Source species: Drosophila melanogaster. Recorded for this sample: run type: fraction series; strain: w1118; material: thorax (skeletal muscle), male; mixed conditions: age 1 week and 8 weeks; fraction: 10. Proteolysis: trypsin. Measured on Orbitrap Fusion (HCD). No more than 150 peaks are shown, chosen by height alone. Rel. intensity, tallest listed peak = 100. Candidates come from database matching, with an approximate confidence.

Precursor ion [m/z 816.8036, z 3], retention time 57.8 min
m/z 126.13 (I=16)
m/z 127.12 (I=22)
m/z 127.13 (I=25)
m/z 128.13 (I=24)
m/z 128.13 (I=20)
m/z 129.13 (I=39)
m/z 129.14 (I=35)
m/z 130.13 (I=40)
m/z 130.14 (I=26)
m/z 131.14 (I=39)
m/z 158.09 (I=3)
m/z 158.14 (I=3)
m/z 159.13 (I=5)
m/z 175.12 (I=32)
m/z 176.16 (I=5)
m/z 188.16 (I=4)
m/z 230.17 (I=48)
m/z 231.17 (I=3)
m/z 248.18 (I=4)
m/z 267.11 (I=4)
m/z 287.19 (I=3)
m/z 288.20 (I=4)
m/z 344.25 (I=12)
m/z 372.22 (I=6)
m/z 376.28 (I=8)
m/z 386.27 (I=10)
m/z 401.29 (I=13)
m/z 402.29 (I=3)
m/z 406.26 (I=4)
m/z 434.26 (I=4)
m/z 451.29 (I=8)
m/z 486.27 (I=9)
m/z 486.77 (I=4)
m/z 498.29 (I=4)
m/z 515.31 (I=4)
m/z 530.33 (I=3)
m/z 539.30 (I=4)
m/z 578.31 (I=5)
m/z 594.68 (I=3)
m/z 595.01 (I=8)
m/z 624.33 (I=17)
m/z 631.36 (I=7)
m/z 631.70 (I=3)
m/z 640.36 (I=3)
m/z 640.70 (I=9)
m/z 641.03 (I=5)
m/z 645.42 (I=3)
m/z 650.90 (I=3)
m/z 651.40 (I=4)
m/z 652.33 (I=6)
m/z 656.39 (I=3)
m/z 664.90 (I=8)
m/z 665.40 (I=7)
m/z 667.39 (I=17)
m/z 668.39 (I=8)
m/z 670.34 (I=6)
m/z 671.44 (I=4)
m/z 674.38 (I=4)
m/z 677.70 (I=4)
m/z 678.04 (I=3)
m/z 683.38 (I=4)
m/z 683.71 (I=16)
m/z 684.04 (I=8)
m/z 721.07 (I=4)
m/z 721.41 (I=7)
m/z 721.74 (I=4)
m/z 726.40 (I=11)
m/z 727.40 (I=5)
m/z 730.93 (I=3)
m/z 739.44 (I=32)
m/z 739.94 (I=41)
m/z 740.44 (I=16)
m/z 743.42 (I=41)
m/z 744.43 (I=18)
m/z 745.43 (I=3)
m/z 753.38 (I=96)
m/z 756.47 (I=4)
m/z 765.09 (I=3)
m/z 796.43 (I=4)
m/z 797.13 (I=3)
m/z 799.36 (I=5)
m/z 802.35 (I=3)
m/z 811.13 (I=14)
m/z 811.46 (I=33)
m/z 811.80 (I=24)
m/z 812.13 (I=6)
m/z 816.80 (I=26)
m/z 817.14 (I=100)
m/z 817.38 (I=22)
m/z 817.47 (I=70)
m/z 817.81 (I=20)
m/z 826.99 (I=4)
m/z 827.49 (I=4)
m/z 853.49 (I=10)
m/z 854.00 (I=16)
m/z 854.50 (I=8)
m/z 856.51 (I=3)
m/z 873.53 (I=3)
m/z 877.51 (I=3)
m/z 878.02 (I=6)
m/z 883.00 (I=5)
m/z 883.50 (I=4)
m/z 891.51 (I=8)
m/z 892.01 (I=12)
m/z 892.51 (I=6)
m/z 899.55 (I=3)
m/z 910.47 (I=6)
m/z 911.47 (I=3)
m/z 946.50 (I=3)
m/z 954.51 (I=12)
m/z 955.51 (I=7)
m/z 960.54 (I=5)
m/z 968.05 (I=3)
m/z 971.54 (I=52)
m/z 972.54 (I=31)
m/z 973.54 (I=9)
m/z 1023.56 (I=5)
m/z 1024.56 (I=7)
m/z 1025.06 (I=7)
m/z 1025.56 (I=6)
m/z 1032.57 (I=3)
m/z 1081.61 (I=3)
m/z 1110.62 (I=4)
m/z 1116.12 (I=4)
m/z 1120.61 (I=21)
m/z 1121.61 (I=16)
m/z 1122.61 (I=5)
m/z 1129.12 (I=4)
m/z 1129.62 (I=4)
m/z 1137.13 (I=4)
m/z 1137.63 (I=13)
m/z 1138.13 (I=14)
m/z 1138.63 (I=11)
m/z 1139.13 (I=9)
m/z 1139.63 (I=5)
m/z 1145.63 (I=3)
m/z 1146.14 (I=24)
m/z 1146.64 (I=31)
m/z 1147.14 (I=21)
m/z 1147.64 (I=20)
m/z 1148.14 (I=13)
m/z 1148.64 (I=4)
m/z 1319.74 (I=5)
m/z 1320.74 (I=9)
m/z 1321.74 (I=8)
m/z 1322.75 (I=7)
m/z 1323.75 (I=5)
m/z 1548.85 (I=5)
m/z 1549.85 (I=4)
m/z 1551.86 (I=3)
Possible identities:
* (+229.16)-RELDLDK(+229.16)PLNEHELIR - very strong, 99%
Calculated monoisotopic mass: 2447.3902 Da; Bond coverage: 14 of 15; Taxon: Drosophila melanogaster; Neutral mass: 2447.389 Da
Identified fragments: 126.13 is tag reporter, 127.12 is tag reporter, 127.13 is tag reporter, 128.13 is tag reporter, 128.13 is tag reporter, 129.13 is tag reporter, 129.14 is tag reporter, 130.13 is tag reporter, 130.14 is tag reporter, 131.14 is tag reporter, 158.09 is y1-17, 175.12 is y1, 230.17 is intact tag, 231.17 is intact tag+i, 267.11 is int. EH, 288.20 is y2, 372.22 is b4^2, 386.27 is b1, 401.29 is y3, 402.29 is y3+i, 486.27 is b6^2, 486.77 is b6^2+i, 498.29 is b2-17, 515.31 is b2, 530.33 is y4, 656.39 is b7-17^2, 664.90 is b7^2, 665.40 is b7^2+i, 667.39 is y5, 668.39 is y5+i, 726.40 is b4-17, 727.40 is b4-17+i, 730.93 is y10-17^2, 739.44 is y10^2, 739.94 is y10^2+i, 740.44 is y10^2+2i, 743.42 is b4, 744.43 is b4+i, 745.43 is b4+2i, 796.43 is y6, 811.13 is precursor-17^3, 811.46 is precursor-17^3+i, 811.80 is precursor-17^3+2i, 812.13 is precursor-17^3+3i, 816.80 is precursor^3, 826.99 is b10^2, 827.49 is b10^2+i, 853.49 is y12^2, 854.00 is y12^2+i, 854.50 is y12^2+2i, 856.51 is b5, 883.00 is b11-17^2, 883.50 is b11-17^2+i, 891.51 is b11^2, 892.01 is b11^2+i, 892.51 is b11^2+2i, 910.47 is y7, 954.51 is b6-17, 955.51 is b6-17+i, 971.54 is b6, 972.54 is b6+i, 973.54 is b6+2i, 1023.56 is y8, 1024.56 is b13^2, 1025.06 is b13^2+i, 1025.56 is b13^2+2i, 1120.61 is y9, 1121.61 is y9+i, 1122.61 is y9+2i